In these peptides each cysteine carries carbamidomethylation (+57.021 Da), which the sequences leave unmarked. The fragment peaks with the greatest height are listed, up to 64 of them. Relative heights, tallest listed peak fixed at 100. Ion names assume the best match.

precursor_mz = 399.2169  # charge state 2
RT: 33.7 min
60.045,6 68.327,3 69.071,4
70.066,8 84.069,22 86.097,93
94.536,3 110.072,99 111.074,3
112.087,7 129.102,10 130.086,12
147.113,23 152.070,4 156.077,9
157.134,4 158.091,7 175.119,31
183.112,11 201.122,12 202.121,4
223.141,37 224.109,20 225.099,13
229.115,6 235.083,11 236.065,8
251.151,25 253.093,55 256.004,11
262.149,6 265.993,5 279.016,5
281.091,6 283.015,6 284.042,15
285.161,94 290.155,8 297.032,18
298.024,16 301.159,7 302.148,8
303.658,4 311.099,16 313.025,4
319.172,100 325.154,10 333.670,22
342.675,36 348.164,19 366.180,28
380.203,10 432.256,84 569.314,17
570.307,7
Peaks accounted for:
y(1) +R 175.119
y(2) +S 262.149
y(3) +G 319.172
y(4) +L 432.256
y(5) +H 569.314
y(5)++ 285.161
y(6)++ +D 342.675
b(2) +ID 229.115
b(3) +H 366.180
y(1)-NH3 158.091
y(3)-H2O 301.159
y(3)-NH3 302.148
y(6)-H2O++ 333.670
b(3)-H2O 348.164
a(2) 201.122
int. DH-CO 225.099
int. HL 251.151
int. DH 253.093
imm(S) 60.045
imm(L/I) 86.097
imm(H) 110.072
imm(R-NH3) 112.087
imm(H) iso1 111.074
Leading candidate: IDHLGSR
Estimated probability: 99%
Formula: C33H56N12O11
Theoretical neutral mass: 796.4192 Da
Precursor error: +0.1 ppm
Intensity explained: 70%
Cleavages seen: 6 of 6
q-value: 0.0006
From protein: UPF0371 protein SPD_0310 (SPD_0310, Q04MC1)
Residues: 415-421
Protein's organism: Streptococcus pneumoniae
Stretches of unproven order: none

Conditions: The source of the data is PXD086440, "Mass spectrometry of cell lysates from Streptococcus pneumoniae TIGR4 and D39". Species listed for the study: Streptococcus pneumoniae TIGR4 and Streptococcus pneumoniae D39. Digestion of the proteins employed trypsin. Spectra from Q Exactive HF.